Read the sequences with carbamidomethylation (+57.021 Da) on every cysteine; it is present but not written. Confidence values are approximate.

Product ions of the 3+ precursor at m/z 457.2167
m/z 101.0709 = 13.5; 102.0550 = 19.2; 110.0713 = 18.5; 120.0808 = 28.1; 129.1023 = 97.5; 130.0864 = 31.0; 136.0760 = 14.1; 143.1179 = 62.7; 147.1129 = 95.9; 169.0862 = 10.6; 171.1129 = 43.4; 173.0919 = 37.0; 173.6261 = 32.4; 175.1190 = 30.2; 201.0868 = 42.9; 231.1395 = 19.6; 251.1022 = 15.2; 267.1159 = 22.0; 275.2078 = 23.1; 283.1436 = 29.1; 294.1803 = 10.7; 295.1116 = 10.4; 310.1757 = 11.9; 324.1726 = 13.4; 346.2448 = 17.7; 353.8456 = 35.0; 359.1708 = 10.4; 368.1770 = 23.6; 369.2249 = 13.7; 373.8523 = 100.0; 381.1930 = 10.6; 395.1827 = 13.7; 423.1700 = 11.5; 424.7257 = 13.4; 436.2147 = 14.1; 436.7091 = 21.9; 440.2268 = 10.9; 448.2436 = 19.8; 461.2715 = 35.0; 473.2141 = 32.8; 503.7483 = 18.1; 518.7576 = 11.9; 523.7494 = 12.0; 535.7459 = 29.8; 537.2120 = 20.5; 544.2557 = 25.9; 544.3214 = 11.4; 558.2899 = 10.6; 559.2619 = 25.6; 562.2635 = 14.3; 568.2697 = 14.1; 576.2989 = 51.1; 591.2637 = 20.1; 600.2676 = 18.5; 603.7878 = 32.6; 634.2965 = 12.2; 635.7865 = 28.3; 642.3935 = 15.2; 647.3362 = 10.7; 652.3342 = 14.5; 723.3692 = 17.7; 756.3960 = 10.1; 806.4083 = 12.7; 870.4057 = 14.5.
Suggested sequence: VAEAEM[Oxidation]ATM[Oxidation]EKK [99%]
PTMs: oxidation on M6 and oxidation on M9 | Mass error: +1.3 ppm | Backbone bonds with an ion: 8 of 11 | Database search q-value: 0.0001 | Order not shown by the fragments: A4-E5, T8-E10
Fragment assignments:
immonium E 102.0550
y1-H2O 129.1023
y1-NH3 130.0864
a2 143.1179
y1 147.1129
b2 171.1129
y2 275.2078
y9-CH4SO++ 503.7483
y9++ 535.7459
y10-CH4SO++ 568.2697
y10-H2O++ 591.2637
y10++ 600.2676
y11-CH4SO++ 603.7878
y11++ 635.7865
y5 652.3342
y6 723.3692
y7-CH4SO 806.4083
y7 870.4057

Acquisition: Digested with trypsin. Spectra were recorded on Orbitrap Exploris 480 using HCD fragmentation.